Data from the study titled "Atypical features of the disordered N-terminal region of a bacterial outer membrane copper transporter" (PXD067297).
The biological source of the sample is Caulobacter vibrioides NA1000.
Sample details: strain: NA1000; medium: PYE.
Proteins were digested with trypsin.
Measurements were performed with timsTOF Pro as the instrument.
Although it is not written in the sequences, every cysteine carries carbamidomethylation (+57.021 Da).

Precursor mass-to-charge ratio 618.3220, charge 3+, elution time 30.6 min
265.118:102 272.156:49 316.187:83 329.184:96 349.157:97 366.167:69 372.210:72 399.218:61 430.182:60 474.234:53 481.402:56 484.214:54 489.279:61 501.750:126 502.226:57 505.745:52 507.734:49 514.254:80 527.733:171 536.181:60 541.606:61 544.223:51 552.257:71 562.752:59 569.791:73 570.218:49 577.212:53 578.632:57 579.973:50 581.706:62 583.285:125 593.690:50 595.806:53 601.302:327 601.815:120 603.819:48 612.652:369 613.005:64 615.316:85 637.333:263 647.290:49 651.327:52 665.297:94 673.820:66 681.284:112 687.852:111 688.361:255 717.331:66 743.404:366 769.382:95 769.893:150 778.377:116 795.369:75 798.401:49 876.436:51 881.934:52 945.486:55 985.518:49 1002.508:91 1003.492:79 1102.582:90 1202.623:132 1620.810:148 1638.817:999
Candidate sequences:
1) TLTYTATVGAMPVRDEK - 99%
Mods: none; Elemental formula: C80H133N21O27S; Bonds covered: 8 of 16; Protein: Carboxypeptidase S1 (CCNA_03531, A0A0H3CDB9); Position in protein: 66-82; Protein's organism: Caulobacter vibrioides; Observed mass: 1851.944 Da
Fragment matches:
- 743.404: y6
- 372.210: y6²⁺
- 945.486: y8 +AM
- 1002.508: y9 +G
- 501.750: y9²⁺
- 1202.623: y11 +TV
- 601.815: y11²⁺
- 637.333: y12²⁺ +A
- 687.852: y13²⁺ +T
- 769.382: y14²⁺ +Y
- 1638.817: y15 +T
- 316.187: b3 +TLT
- 651.327: b6 +YTA
- 1620.810: y15-H2O
- 612.652: precursor-NH3³⁺
- 265.118: internal-TY
- 329.184: internal-ATVG
- 366.167: internal-TYT